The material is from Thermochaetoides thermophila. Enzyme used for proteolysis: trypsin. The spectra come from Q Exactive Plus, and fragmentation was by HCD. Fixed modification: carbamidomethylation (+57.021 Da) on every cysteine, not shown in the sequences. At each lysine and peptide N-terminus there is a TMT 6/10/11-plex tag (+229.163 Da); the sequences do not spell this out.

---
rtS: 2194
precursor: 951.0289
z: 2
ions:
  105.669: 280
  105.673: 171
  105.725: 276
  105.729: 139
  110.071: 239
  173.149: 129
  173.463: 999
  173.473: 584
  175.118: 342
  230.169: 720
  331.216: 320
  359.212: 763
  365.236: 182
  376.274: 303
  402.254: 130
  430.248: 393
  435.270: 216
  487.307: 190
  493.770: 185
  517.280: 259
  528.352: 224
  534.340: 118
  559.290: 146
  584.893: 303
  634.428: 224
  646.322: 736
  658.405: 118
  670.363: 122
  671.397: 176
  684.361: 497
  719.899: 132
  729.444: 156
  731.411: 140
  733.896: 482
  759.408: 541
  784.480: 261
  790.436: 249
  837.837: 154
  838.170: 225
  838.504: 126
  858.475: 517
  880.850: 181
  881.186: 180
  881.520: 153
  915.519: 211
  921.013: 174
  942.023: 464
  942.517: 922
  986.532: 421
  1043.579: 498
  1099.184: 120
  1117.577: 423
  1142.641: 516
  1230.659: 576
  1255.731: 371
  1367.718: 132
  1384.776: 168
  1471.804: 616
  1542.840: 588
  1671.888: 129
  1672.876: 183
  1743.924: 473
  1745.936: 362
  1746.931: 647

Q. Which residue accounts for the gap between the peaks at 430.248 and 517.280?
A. gap=87.032; residue=serine (S); residue mass=87.032

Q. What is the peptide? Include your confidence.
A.
  EASEIVQMLHVLFR (confidence 99%)

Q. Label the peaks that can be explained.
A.
ion	m/z
y1	175.12
y3	435.27
y4	534.34
y5	671.40
y6	784.48
y7	915.52
y8	1043.58
y9	1142.64
y10	1255.73
y11	1384.78
y12	1471.80
y13	1542.84
b1	359.21
b2	430.25
b3	517.28
b4	646.32
b5	759.41
b6	858.48
b7	986.53
b8	1117.58
b9	1230.66
b10	1367.72
b10(2+)	684.36
b11(2+)	733.90
b12(2+)	790.44
a1	331.22
a2	402.25
a5	731.41
precursor-18(2+)	942.02
precursor-17(2+)	942.52
Imm-H	110.07
cleaved tag	230.17

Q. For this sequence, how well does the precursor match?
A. Calculation gives m/z 951.0294, hence an error of -0.6 ppm.

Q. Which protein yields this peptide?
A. Nitronate monooxygenase domain-containing protein (CTHT_0074680, G0SI66, Chaetomium thermophilum), residues 346 to 359.

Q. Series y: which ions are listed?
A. y1, y3, y4, y5, y6, y7, y8, y9, y10, y11, y12 and y13.

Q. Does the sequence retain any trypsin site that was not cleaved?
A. Zero.